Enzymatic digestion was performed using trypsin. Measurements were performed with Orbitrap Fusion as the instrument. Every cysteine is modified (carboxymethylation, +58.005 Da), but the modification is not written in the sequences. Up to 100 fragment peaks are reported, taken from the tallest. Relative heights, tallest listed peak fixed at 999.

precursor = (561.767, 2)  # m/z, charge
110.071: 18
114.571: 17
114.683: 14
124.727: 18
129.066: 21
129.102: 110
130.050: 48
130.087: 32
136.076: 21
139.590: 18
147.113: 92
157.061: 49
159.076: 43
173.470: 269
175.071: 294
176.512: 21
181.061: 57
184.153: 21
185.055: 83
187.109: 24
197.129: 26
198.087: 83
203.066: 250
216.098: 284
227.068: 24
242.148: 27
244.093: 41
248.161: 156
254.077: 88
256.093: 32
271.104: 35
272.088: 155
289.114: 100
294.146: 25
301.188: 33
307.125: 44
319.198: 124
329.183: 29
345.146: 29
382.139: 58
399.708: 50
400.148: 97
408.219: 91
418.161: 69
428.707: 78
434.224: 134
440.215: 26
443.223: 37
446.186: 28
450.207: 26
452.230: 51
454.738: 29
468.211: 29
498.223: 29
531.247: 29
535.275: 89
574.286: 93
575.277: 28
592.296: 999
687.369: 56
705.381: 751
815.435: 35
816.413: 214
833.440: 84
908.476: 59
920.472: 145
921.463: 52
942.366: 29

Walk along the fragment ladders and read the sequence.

The neutral mass calculated from the precursor m/z 561.767 and charge 2+ is 1121.519 Da.

y ladder, starting at 19.018 for water plus a proton, read from the C-terminus:
y1 147.113: +128.095 = K
y2 248.161: +101.048 = T
y3 319.198: +71.037 = A
y4 434.224: +115.026 = D
y5 535.275: +101.051 = T
y6 592.296: +57.021 = G
y7 705.381: +113.085 = L/I
y8 833.440: +128.059 = Q
y9 920.472: +87.032 = S
Step from the last y ion to MH+: 202.05 = perhaps D + S (order unknown)

b ions in order from the N-terminus, measured from a proton (1.007):
b2 203.066: +202.059 = perhaps A + M, or D + S (order unknown)
b4 418.161: +215.095 = perhaps N + T, or Q + S (order unknown)
b5 531.247: +113.086 = L/I

Reading, N- to C-terminus: {202.059}SQLGTDATK (unresolved stretches are given as masses). Each L may be isoleucine.

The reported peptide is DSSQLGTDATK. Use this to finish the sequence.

- DS: calculated 202.059, observed 202.059
Total: 1121.520 Da calculated, 1121.519 Da from the precursor.

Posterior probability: 99%
Peak labels: [(592.296, "y6"), (705.381, "y7"), (175.071, "a2"), (216.098, "SQ internal"), (203.066, "b2"), (816.413, "y8-NH3"), (248.161, "y2"), (272.088, "b3-H2O"), (920.472, "y9"), (434.224, "y4"), (319.198, "y3"), (129.102, "y1-H2O"), (400.148, "b4-H2O"), (574.286, "y6-H2O"), (147.113, "y1"), (408.219, "y8-H2O(2+)"), (535.275, "y5"), (833.440, "y8"), (185.055, "b2-H2O"), (198.087, "SQ-H2O internal"), (418.161, "b4"), (687.369, "y7-H2O"), (452.230, "y9-NH3(2+)"), (159.076, "GT internal"), (815.435, "y8-H2O"), (301.188, "y3-H2O"), (130.087, "y1-NH3"), (531.247, "b5"), (329.183, "SQL internal"), (575.277, "y6-NH3")]